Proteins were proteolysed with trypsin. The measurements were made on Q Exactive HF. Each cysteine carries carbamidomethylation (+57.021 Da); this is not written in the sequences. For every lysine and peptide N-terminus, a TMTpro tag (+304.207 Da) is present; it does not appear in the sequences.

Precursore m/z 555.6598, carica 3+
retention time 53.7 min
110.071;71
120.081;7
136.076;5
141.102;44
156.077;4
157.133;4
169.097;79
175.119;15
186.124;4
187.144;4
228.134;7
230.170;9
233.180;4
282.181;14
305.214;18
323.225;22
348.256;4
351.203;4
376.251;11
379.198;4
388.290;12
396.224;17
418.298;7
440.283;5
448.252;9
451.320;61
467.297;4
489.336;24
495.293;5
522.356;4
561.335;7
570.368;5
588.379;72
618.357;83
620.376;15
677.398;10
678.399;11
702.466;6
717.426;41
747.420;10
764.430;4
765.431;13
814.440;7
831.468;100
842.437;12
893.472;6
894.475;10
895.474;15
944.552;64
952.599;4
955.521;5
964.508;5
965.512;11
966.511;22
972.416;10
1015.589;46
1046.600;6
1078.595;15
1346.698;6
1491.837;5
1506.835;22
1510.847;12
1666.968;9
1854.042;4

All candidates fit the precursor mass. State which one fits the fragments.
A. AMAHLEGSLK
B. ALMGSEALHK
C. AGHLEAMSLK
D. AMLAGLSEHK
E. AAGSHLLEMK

B: ALMGSEALHK. Matched b and y ions: 2 for A, 9 for B, 2 for C, 5 for D and 2 for E.

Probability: 99%
Peak labels: [(110.071, "imm(H)"), (305.214, "whole tag"), (348.256, "a1"), (376.251, "b1"), (451.320, "y1"), (489.336, "b2"), (570.368, "y2-H2O"), (588.379, "y2"), (620.376, "b3"), (677.398, "b4"), (764.430, "b5"), (893.472, "b6"), (964.508, "b7")]